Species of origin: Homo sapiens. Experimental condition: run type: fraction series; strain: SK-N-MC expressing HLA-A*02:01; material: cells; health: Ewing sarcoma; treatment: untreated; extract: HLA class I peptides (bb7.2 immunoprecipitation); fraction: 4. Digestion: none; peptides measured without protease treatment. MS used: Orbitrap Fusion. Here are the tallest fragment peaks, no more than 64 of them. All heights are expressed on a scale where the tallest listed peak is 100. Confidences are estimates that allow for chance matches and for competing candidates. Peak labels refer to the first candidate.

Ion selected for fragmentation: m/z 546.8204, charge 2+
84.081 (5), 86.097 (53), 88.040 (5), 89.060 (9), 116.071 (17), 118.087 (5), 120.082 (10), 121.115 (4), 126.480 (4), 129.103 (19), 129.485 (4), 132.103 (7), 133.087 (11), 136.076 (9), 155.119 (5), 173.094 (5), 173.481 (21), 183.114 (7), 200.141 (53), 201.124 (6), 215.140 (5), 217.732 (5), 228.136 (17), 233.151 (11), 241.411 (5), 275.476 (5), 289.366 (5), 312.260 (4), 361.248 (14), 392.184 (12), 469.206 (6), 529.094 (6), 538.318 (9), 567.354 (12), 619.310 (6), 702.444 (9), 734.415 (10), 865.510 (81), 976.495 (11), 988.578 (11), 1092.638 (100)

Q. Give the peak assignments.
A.
132.103	y1 +L
233.151	y2 +T
361.248	y3 +K
702.444	y6 +DLI
865.510	y7 +Y
228.136	b2 +NI
619.310	b5 +YDL
215.140	y2-H2O
200.141	a2
1092.638	precursor
392.184	internal IYD
84.081	imm(K-NH3)
86.097	imm(L/I)
88.040	imm(D)
136.076	imm(Y)

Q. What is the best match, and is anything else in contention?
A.
1. NIYDLIKTL - 99%

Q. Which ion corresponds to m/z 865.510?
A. m/z: 865.510 | Ion: y7 | Description: the last 7 residues (YDLIKTL), charge 1+

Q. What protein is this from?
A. General transcription factor IIH subunit 2-like protein (GTF2H2C, Q6P1K8), residues 181 to 189; it is shared, with other genes numbering 1.